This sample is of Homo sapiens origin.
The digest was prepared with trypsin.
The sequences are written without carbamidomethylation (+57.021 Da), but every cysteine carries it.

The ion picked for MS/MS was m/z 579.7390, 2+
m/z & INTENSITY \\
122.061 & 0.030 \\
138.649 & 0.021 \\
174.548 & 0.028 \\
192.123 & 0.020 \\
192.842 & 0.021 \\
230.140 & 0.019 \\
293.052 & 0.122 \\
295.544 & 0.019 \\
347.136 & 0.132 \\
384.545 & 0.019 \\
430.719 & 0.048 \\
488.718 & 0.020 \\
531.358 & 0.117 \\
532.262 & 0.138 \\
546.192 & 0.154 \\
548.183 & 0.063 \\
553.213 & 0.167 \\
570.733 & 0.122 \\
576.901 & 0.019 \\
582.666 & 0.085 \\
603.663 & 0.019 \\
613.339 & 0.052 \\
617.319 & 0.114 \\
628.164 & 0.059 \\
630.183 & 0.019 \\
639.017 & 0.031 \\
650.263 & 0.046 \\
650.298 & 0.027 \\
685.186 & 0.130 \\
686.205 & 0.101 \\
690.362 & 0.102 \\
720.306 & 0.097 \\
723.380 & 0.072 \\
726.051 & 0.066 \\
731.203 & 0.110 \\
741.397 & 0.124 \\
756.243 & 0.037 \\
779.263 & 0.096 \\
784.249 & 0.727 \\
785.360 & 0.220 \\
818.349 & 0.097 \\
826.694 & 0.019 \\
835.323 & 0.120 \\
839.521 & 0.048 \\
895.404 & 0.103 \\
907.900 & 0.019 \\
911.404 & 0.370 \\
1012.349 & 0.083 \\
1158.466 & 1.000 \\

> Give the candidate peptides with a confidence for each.
1. SCHY(ph)GVIDK | fairly confident

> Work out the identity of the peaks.
m/z 570.733: precursor-H2O 2+
m/z 628.164: b4
m/z 685.186: b5
m/z 784.249: b6
m/z 911.404: y7
m/z 1012.349: b8
m/z 1158.466: precursor

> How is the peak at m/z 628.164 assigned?
Peak m/z 628.164 -> b4: the first 4 residues (SCHY), charge 1+.

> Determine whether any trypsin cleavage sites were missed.
Zero.

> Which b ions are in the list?
b4, b5, b6 and b8.